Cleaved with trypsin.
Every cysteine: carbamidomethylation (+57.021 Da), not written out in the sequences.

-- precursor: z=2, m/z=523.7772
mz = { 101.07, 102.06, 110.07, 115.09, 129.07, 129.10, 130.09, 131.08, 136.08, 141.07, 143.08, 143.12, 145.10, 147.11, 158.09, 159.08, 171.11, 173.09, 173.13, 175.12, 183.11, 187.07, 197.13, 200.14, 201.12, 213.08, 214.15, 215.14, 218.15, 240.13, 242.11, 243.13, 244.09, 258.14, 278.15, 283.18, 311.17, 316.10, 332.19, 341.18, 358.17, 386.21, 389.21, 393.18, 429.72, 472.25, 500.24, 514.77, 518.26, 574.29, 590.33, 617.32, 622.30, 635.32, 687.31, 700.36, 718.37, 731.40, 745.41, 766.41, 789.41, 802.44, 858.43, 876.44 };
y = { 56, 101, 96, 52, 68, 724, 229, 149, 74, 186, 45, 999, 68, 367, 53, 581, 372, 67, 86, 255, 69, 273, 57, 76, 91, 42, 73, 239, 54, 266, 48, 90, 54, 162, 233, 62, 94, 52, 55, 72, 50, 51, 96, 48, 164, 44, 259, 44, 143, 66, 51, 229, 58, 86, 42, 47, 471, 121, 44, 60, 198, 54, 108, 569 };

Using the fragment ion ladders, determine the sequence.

Converting the precursor at m/z 523.7772 (2+) to neutral mass gives 1045.540 Da.

y ions: C-terminus first, starting mass water plus a proton (19.018):
y1 147.11: +128.09 = K
y3 332.19: +185.08 = a mass that would fit A + N, or G + Q
y4 389.21: +57.02 = G
y5 518.26: +129.05 = tentatively E
y6 617.32: +99.06 = V
y7 718.37: +101.05 = T
y8 789.41: +71.04 = A
y9 876.44: +87.03 = S
Mass difference, last y ion to MH+: 170.11 = a mass that would fit A + V, or G + L/I

The b ladder begins at 1.007 (a proton) and is read from the N-terminus:
b2 171.11: +170.10 = a mass that would fit A + V, or G + L/I
b3 258.14: +87.03 = S

Sequence with mass gaps: [170.10]SATV[129.05]G[185.08]K.

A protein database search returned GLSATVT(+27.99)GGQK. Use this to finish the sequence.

170.10 = GL (calculated 170.106)
129.05 = T(+27.99) (calculated 129.043)
185.08 = GQ (calculated 185.080)
Whole peptide: calculated 1045.540 Da, measured 1045.540.

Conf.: 90%
Peaks accounted for: 101.07 = Imm-Q | 129.10 = y1-H2O | 130.09 = y1-NH3 | 131.08 = internal SA-CO | 141.07 = internal SA-H2O | 143.12 = a2 | 145.10 = internal AT-CO | 147.11 = y1 | 159.08 = internal SA | 171.11 = b2 | 173.09 = internal AT | 173.13 = internal LS-CO | 183.11 = internal LS-H2O | 187.07 = internal T(+27.99)G | 201.12 = internal LS | 240.13 = b3-H2O | 244.09 = internal T(+27.99)GG | 258.14 = b3 | 311.17 = b4-H2O | 332.19 = y3 | 386.21 = y8-H2O 2+ | 389.21 = y4 | 429.72 = y9-H2O 2+ | 500.24 = y5-H2O | 514.77 = prec-H2O 2+ | 518.26 = y5 | 617.32 = y6 | 700.36 = y7-H2O | 718.37 = y7 | 789.41 = y8 | 858.43 = y9-H2O | 876.44 = y9